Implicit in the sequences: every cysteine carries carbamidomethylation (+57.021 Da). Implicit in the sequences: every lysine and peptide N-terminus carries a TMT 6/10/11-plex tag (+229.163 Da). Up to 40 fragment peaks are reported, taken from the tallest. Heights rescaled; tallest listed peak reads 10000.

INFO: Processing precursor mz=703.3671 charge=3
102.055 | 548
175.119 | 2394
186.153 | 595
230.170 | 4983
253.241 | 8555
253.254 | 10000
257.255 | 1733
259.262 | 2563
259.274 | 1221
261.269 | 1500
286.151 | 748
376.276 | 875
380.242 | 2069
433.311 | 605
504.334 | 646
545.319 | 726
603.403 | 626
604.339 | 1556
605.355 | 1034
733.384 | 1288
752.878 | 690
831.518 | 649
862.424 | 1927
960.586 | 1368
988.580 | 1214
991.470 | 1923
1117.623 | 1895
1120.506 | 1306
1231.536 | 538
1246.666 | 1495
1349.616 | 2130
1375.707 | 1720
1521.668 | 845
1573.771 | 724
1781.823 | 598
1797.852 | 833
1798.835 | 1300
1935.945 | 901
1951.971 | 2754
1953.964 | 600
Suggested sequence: KGDTQEEEESTLQR, probability 99%
Mods: only the fixed ones; Elemental formula: C81[13C]8H148N22[15N]2O34; Precursor error: -0.2 ppm; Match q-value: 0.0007; Source protein: Lysophospholipid acyltransferase 7 (MGAL_10B018861, A0A8B6CYR9); Species: Mytilus galloprovincialis; Precursor neutral mass: 2107.079 Da
Matched peaks:
- tag ion, 230.170
- y1, 175.119
- y11, 1349.616
- b3^2, 380.242
- y7, 862.424
- y8, 991.470
- b6, 1117.623
- b8, 1375.707
- y5, 604.339
- b7, 1246.666
- a5, 960.586
- y9, 1120.506
- y6, 733.384
- b5, 988.580
- y13, 1521.668
- y2-17, 286.151
- b10-18, 1573.771
- b9^2, 752.878
- immonium E, 102.055
- y10-17, 1231.536

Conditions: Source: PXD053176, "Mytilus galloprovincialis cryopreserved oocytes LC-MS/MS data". Sample species: Mytilus galloprovincialis. The sample: material: oocytes; multiplexed conditions: seawater control, DMSO 1.5 M, ethylene glycol 1.5 M, each cryoprotectant with flash freezing or monitored slow freezing; fraction: 1. Proteins were digested with trypsin. Measured on LTQ Orbitrap Elite.